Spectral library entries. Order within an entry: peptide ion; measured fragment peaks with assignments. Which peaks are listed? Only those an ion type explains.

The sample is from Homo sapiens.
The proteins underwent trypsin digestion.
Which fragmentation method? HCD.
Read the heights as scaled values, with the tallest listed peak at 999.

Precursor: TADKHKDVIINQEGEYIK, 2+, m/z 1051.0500
147.113 182 y1
243.109 132 internal NQ
244.130 162 internal DK
266.161 242 internal KH
423.262 205 y3
535.266 999 b5-H2O
561.312 415 b10^2
609.326 383 y5
681.354 178 b6
738.375 132 y6
775.413 148 b14^2
778.395 153 b7-H2O
839.921 174 b15^2
843.444 215 y14^2
895.463 450 b8
921.456 140 b16^2
978.003 212 b17^2
980.475 547 y8
1008.543 150 b9
1042.531 431 prec-NH3^2
1093.553 506 y9
1121.637 208 b10
1206.621 425 y10
1305.704 222 y11
1420.750 679 y12
1548.835 642 y13
Confidence: very high

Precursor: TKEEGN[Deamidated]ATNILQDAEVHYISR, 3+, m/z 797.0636
110.072 82 immonium H
175.119 237 y1
212.140 104 b2-H2O
230.151 710 b2
242.150 93 internal LQ
262.152 272 y2
338.184 90 y5^2
341.182 162 b3-H2O
359.194 334 b3
375.237 338 y3
387.717 174 y6^2
415.186 90 internal DAEV
473.712 262 b9^2
487.758 293 y8^2
488.240 102 b4
530.255 90 b10^2
538.302 792 y4
545.272 102 y9^2
600.289 91 y10-H2O^2
600.792 276 y10-NH3^2
660.289 76 b6
665.843 241 y11^2
666.339 242 y11^2 13C
675.360 993 y5
731.330 82 b7
763.384 231 y20^3
774.421 632 y6
791.387 309 prec-NH3^3
903.474 531 y7
928.413 89 b9-H2O
946.414 577 b9
974.510 531 y8
1007.987 186 b18^2
1015.999 207 y18^2
1059.497 635 b10
1080.521 458 y19^2
1081.016 670 y19^2 13C
1089.538 972 y9
1172.583 207 b11
1199.583 90 y10-H2O
1200.578 250 y10-NH3
1217.593 999 y10
1330.682 613 y11
Confidence: high

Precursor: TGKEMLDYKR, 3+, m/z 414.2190
129.113 27 immonium R
131.082 63 a2
136.077 475 immonium Y
158.094 57 y1-NH3
159.077 58 b2
175.120 657 y1
186.125 135 internal GK
225.131 130 y3-NH3^2
233.644 999 y3^2
269.162 30 b3-H2O
286.188 64 y2-NH3
291.157 59 y4^2
292.169 30 internal YK
303.216 424 y2
315.169 33 internal GKE
347.700 36 y5^2
380.536 66 y9^3
398.206 105 b4-H2O
416.216 79 b4
466.280 544 y3
468.737 173 y7-H2O^2
469.225 91 y7-NH3^2
541.791 28 y8^2
547.259 132 b5
570.301 113 y9^2
581.310 490 y4
694.393 180 y5
775.373 56 b7
825.435 180 y6
954.476 130 y7
Confidence: very high

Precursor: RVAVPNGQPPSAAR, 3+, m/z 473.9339
101.072 128 immonium Q
115.087 44 internal AA-CO
143.082 33 internal AA
159.076 37 internal SA
175.119 145 y1
186.087 62 internal GQ
212.103 150 internal PN
251.142 147 y5^2
262.172 60 b5^2
269.124 306 internal PNG
299.669 542 y6^2
327.214 72 b3
347.707 91 b7^2
397.182 57 internal PNGQ
398.287 216 a4
402.726 45 b8-H2O^2
404.228 71 y4
426.282 885 b4
501.279 429 y5
580.325 31 y6-H2O
581.309 46 y6-NH3
598.331 999 y6
637.380 133 b6
676.390 68 b7-H2O
694.401 150 b7
794.466 92 a8
805.436 63 b8-NH3
822.458 159 b8
Confidence: very high